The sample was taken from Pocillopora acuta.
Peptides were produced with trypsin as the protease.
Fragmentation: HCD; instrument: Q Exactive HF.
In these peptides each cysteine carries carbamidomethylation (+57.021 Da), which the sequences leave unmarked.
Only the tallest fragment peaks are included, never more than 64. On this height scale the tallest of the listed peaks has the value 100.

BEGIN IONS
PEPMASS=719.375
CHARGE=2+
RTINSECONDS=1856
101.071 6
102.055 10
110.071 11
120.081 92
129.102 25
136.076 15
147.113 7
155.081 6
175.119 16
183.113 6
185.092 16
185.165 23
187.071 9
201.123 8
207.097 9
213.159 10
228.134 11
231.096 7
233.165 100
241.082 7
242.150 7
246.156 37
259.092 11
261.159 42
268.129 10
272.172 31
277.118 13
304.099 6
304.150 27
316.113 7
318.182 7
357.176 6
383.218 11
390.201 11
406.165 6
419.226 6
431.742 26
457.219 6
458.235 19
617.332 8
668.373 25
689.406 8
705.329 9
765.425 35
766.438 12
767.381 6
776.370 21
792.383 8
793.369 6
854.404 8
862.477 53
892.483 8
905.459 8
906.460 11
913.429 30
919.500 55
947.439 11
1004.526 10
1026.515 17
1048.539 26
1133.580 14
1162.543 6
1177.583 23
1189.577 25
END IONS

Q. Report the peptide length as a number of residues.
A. Length: 13 residues.

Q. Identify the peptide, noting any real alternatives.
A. IFEEGPPPLPDAR 99%

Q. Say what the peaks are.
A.
- immonium E, 102.055
- immonium F, 120.081
- GP internal, 155.081
- y1, 175.119
- EG internal, 187.071
- EE-CO internal, 231.096
- a2, 233.165
- EE-H2O internal, 241.082
- y2, 246.156
- EE internal, 259.092
- b2, 261.159
- FE internal, 277.118
- EEG internal, 316.113
- y7++, 383.218
- b3, 390.201
- y8++, 431.742
- y4, 458.235
- PPPLPD internal, 617.332
- y6, 668.373
- y7, 765.425
- y8, 862.477
- y9, 919.500
- y10, 1048.539
- y11, 1177.583